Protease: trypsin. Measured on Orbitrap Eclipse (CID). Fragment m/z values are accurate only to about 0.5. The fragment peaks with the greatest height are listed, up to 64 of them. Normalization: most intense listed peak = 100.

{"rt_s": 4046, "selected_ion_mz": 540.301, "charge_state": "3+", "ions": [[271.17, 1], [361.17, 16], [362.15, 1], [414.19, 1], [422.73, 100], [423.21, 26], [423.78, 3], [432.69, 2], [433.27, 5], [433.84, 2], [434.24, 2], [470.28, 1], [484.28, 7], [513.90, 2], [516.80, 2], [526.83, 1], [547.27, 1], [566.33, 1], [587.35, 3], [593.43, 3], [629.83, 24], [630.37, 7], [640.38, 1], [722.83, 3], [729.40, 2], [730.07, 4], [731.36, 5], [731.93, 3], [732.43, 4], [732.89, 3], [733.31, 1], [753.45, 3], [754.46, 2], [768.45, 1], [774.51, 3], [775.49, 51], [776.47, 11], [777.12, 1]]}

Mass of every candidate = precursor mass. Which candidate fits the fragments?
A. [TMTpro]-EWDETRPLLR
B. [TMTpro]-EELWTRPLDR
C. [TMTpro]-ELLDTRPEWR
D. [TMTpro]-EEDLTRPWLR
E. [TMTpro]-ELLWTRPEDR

Candidate C, [TMTpro]-ELLDTRPEWR. Match counts for b and y ions: 3 for A, 3 for B, 10 for C, 3 for D and 4 for E.

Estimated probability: 98%
Annotated peaks: y2 at 361.17; y2 M+1 at 362.15; y6++ at 422.73; y4 at 587.35; y9++ at 593.43; b8++ at 629.83; b9++ at 722.83; b4 at 775.49; b4 M+1 at 776.47